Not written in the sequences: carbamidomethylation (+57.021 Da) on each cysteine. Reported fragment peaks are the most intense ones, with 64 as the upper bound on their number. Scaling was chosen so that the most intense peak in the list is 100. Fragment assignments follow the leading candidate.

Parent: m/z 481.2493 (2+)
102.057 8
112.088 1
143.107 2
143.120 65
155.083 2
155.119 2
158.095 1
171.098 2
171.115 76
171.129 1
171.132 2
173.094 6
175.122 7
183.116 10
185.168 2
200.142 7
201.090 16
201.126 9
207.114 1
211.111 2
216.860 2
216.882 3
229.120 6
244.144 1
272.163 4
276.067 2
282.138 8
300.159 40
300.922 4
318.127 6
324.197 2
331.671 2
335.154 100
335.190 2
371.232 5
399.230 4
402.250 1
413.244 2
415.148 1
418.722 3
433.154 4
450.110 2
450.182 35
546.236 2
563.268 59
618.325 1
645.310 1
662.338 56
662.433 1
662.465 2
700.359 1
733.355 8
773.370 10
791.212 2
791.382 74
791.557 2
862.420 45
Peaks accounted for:
| m/z | ion |
|---|---|
| 102.057 | immonium E |
| 112.088 | immonium R-NH3 |
| 143.120 | a2 |
| 158.095 | y1-NH3 |
| 171.115 | b2 |
| 173.094 | internal AE-CO |
| 175.122 | y1 |
| 201.090 | internal AE |
| 201.126 | internal EV-CO |
| 211.111 | internal EV-H2O |
| 229.120 | internal EV |
| 272.163 | a3 |
| 276.067 | internal DC |
| 282.138 | y4++ |
| 300.159 | b3 |
| 318.127 | y2-NH3 |
| 331.671 | y5++ |
| 335.154 | y2 |
| 371.232 | a4 |
| 399.230 | b4 |
| 413.244 | internal AEVI |
| 433.154 | y3-NH3 |
| 450.182 | y3 |
| 546.236 | y4-NH3 |
| 563.268 | y4 |
| 645.310 | y5-NH3 |
| 662.338 | y5 |
| 773.370 | y6-H2O |
| 791.382 | y6 |
| 862.420 | y7 |
Peptide call: VAEVIDCR
Confidence: 99%
Could also be: nothing close
Modified residues: only the fixed ones
Molecular formula: C39H68N12O14S
Theoretical neutral mass: 960.4699 Da
Precursor mass error: +14.7 ppm
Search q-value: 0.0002
Stretches of unproven order: none

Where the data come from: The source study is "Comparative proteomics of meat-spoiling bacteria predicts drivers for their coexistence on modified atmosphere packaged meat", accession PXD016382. Recorded for this sample: material: bacterial cells; medium: meat simulation medium; time: exponential growth phase. Cleavage enzyme: trypsin. Tandem mass spectra were obtained on Q Exactive HF-X by means of HCD fragmentation.